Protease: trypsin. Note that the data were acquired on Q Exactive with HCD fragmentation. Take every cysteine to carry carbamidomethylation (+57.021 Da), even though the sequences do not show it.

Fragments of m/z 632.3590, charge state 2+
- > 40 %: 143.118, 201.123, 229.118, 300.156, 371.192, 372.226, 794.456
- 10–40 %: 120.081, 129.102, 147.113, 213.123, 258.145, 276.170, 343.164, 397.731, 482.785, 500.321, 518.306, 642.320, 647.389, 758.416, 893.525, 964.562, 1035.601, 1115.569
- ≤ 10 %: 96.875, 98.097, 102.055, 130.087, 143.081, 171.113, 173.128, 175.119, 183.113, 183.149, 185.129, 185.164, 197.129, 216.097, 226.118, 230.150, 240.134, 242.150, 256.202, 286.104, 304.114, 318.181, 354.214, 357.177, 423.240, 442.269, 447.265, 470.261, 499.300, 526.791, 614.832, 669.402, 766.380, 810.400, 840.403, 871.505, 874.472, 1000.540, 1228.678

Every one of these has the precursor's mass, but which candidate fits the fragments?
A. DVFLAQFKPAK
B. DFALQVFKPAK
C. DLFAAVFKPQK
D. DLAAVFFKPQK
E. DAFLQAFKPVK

D. In terms of matched b and y ions, the counts are 1 for A, 1 for B, 7 for C, 16 for D and 1 for E.

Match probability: 99%
Ion assignments:
- y1, 147.113
- y3, 372.226
- y4, 500.321
- y5, 647.389
- y6, 794.456
- y6^2, 397.731
- y7, 893.525
- y7^2, 447.265
- y8, 964.562
- y8^2, 482.785
- y9, 1035.601
- y9^2, 518.306
- b2, 229.118
- b3, 300.156
- b4, 371.192
- b5, 470.261
- y1-H2O, 129.102
- y1-NH3, 130.087
- y2-NH3, 258.145
- y3-H2O, 354.214
- a2, 201.123
- a5, 442.269
- int. AA, 143.081
- int. AV-CO, 143.118
- int. AV, 171.113
- int. LA, 185.129
- int. PQ, 226.118
- int. AAV, 242.150
- int. FK, 276.170
- int. AVF, 318.181
- int. FFK, 423.240
- imm(F), 120.081